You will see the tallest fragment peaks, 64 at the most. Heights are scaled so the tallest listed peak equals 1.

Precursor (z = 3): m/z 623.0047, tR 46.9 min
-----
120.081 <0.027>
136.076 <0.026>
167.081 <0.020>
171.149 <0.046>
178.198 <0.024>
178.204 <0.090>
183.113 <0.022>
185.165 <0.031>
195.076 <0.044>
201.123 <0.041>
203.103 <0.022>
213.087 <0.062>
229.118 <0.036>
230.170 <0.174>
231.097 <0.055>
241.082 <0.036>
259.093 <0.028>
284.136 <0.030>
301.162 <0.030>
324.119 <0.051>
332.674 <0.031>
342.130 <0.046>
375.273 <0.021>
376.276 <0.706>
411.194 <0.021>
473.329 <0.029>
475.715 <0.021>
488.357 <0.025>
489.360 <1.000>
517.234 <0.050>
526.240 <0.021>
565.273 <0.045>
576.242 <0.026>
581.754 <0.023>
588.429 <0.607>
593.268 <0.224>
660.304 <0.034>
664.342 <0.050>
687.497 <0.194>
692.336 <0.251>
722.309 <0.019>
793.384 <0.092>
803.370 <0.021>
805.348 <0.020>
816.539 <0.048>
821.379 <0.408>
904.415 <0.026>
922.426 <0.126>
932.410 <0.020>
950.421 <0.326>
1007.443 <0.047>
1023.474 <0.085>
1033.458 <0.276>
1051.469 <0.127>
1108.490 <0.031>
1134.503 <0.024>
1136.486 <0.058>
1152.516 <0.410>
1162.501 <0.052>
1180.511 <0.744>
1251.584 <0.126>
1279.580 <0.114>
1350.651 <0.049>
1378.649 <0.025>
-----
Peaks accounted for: 376.276 [y1] | 489.360 [y2] | 588.429 [y3] | 687.497 [y4] | 816.539 [y5] | 301.162 [b3] | 593.268 [b5] | 692.336 [b6] | 821.379 [b7] | 411.194 [b7^2+] | 950.421 [b8] | 475.715 [b8^2+] | 1051.469 [b9] | 526.240 [b9^2+] | 1180.511 [b10] | 1279.580 [b11] | 1378.649 [b12] | 284.136 [b3-NH3] | 576.242 [b5-NH3] | 803.370 [b7-H2O] | 932.410 [b8-H2O] | 1033.458 [b9-H2O] | 517.234 [b9-H2O^2+] | 1162.501 [b10-H2O] | 581.754 [b10-H2O^2+] | 565.273 [a5] | 664.342 [a6] | 793.384 [a7] | 922.426 [a8] | 1023.474 [a9] | 1152.516 [a10] | 1251.584 [a11] | 1350.651 [a12] | 201.123 [EV-CO internal] | 203.103 [ET-CO internal] | 213.087 [ET-H2O internal] | 229.118 [EV internal] | 231.097 [ET internal] | 241.082 [EE-H2O internal] | 259.093 [EE internal] | 136.076 [immonium Y] | 230.170 [intact tag]
Proposed sequence: SGRYEVEETEVVIK(+229.16), probability 99%
Modifications: a TMT 6/10/11-plex tag on K14; Chemical formula: C79[13C]4H136N19[15N]O28; Calculated monoisotopic mass: 1865.9937 Da; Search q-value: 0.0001; Neutral mass: 1865.992 Da; Residues the ladder does not order: S1-R3, Y4-E5

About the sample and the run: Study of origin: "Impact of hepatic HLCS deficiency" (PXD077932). The analysed material came from Mus musculus. Experimental condition: run type: fraction series; material: liver; genotype: Hlcs floxed; time: 24 h fasted; tmt mix: eGFP-injected control and iCre-injected Hlcs liver knockout; fraction: 4. The protein sample was treated with trypsin for digestion. The peptide ions were fragmented by HCD; the mass spectrometer was Orbitrap Fusion Lumos.